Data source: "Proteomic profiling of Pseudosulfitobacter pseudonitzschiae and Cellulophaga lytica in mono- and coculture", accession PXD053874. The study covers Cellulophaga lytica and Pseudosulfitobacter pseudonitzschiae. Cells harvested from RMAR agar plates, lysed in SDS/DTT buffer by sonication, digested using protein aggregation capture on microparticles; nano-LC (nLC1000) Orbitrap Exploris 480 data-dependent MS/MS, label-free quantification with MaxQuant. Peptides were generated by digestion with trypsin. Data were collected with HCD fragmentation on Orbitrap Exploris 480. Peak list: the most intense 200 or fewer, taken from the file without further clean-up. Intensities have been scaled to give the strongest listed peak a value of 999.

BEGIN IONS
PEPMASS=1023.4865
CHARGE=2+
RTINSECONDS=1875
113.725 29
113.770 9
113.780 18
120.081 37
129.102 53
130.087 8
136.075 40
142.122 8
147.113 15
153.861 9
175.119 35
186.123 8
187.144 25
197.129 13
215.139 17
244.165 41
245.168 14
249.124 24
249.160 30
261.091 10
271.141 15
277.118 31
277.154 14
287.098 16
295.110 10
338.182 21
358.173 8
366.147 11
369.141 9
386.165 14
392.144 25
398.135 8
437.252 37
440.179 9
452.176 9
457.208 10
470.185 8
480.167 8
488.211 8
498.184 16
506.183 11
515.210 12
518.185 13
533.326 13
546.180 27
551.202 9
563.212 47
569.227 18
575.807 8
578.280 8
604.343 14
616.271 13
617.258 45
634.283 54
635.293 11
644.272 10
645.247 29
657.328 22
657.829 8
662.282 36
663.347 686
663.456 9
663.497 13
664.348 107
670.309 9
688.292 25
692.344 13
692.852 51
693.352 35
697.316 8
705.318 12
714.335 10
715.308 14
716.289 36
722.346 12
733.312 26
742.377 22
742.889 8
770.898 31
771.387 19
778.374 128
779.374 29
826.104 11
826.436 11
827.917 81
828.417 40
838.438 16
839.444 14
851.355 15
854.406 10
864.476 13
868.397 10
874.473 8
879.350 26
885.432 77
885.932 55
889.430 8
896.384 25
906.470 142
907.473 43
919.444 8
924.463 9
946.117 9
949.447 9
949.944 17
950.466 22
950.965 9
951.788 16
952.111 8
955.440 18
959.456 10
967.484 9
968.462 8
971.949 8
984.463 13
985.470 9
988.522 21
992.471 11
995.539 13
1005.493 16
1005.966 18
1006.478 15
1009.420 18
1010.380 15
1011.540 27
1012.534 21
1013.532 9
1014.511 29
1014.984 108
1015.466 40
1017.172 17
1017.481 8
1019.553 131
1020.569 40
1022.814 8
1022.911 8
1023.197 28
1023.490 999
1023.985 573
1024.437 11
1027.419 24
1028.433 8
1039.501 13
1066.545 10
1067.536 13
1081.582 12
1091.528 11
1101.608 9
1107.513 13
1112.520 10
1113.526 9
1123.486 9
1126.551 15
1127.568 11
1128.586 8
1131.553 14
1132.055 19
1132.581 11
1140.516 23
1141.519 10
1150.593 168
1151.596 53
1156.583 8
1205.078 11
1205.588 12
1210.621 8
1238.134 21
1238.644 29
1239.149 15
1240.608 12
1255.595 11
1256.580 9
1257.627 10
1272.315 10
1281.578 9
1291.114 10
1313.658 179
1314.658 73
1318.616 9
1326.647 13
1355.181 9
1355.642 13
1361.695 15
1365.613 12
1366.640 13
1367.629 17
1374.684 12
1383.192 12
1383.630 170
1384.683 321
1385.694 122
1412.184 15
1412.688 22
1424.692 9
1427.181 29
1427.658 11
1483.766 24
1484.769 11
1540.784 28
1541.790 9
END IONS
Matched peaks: 175.119 [y1]; 338.182 [y2]; 437.252 [y3]; 663.347 [y5]; 778.374 [y6]; 906.470 [y7]; 1019.553 [y8]; 1150.593 [y9]; 575.807 [y9++]; 1313.658 [y10]; 657.328 [y10++]; 1384.683 [y11]; 692.852 [y11++]; 1483.766 [y12]; 742.377 [y12++]; 1540.784 [y13]; 770.898 [y13++]; 827.917 [y14++]; 885.432 [y15++]; 949.944 [y16++]; 277.118 [b2]; 392.144 [b3]; 506.183 [b4]; 563.212 [b5]; 662.282 [b6]; 733.312 [b7]; 896.384 [b8]; 1027.419 [b9]; 1140.516 [b10]; 1383.630 [b12]; 889.430 [y7-NH3]; 1132.581 [y9-H2O]; 546.180 [b5-NH3]; 644.272 [b6-H2O]; 645.247 [b6-NH3]; 715.308 [b7-H2O]; 716.289 [b7-NH3]; 879.350 [b8-NH3]; 1009.420 [b9-H2O]; 1010.380 [b9-NH3]; 1123.486 [b10-NH3]; 1365.613 [b12-H2O]; 249.124 [a2]; 634.283 [a6]; 705.318 [a7]; 1014.984 [parent-NH3++]; 1023.490 [parent++]; 271.141 [internal NGV]; 287.098 [internal DNG]; 295.110 [internal YM]; 366.147 [internal AYM]; 386.165 [internal DNGV]; 120.081 [imm. F]; 136.075 [imm. Y]; 657.829 [y10++ isotope]; 664.348 [y5 isotope]; 693.352 [y11++ isotope]; 779.374 [y6 isotope]; 828.417 [y14++ isotope]; 885.932 [y15++ isotope]; 907.473 [y7 isotope]; 1023.985 [parent++ isotope]; 1141.519 [b10 isotope]; 1151.596 [y9 isotope]; 1314.658 [y10 isotope]; 1385.694 [y11 isotope]; 1484.769 [y12 isotope]; 1541.790 [y13 isotope]
Best match: FEDNGVAYMIKDPEVYR - firm
PTMs: none; Molecular formula: C92H136N22O29S; Theoretical neutral mass: 2044.9564 Da; Precursor mass error: +1.0 ppm; Explained intensity: 74%; Bond coverage: 15 of 16; Source protein: Ferredoxin--NADP reductase (Celly_0879, F0RD24); Location: 134-150; Organism: Cellulophaga lytica; Neutral mass: 2044.958 Da